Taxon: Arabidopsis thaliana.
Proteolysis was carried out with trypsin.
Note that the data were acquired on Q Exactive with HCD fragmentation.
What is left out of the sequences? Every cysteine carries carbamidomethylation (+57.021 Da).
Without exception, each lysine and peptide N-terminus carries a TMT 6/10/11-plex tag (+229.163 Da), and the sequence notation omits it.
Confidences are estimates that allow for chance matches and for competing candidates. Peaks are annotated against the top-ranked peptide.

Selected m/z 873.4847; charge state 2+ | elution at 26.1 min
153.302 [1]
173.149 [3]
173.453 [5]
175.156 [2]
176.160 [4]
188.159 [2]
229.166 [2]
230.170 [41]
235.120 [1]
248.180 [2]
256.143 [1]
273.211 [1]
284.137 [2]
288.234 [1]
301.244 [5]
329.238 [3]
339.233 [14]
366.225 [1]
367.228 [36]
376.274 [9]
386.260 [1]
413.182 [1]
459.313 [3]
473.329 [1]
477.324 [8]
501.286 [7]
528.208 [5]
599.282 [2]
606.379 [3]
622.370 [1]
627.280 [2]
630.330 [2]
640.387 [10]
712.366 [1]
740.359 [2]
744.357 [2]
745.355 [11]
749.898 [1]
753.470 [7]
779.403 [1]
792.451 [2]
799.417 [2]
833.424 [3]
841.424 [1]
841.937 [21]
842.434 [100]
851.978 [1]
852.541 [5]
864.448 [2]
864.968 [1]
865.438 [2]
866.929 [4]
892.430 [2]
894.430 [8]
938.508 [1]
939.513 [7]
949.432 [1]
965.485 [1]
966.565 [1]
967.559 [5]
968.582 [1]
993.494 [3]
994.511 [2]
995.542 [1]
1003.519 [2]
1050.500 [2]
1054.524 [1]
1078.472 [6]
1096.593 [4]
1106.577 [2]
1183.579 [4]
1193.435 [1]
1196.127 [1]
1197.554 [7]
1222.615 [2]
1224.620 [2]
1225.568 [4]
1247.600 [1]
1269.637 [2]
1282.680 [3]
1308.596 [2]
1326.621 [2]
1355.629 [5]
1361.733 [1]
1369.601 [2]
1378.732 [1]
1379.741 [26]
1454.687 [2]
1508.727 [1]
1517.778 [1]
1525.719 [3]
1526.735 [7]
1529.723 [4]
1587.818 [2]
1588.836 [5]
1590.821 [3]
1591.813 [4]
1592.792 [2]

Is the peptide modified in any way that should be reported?
No, nothing to report.

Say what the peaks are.
376.274 is y1+ +K | 477.324 is y2+ +T | 640.387 is y3+ +Y | 753.470 is y4+ +L | 852.541 is y5+ +V | 967.559 is y6+ +D | 1096.593 is y7+ +E | 1282.680 is y8+ +W | 1379.741 is y9+ +P | 367.228 is b1+ +H | 779.403 is b4+ +PWE | 894.430 is b5+ +D | 993.494 is b6+ +V | 1106.577 is b7+ +L | 1269.637 is b8+ +Y | 459.313 is y2-H2O+ | 1361.733 is y9-H2O+ | 339.233 is a1+ | 622.370 is a3+ | 864.968 is parent-NH3++ | 413.182 is PWE internal | 528.208 is PWED internal | 627.280 is PWEDV internal | 740.359 is PWEDVL internal | 230.170 is intact tag

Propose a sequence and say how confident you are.
HPWEDVLYTK
Conf.: confident
Close rivals: none
Probable co-eluting peptide: VGDEDFGEFM[Oxidation]K, charge 2, m/z 874.43; its peaks: 386.260 is b2+ | 501.286 is b3+ | 630.330 is b4+ | 745.355 is b5+ | 799.417 is y4+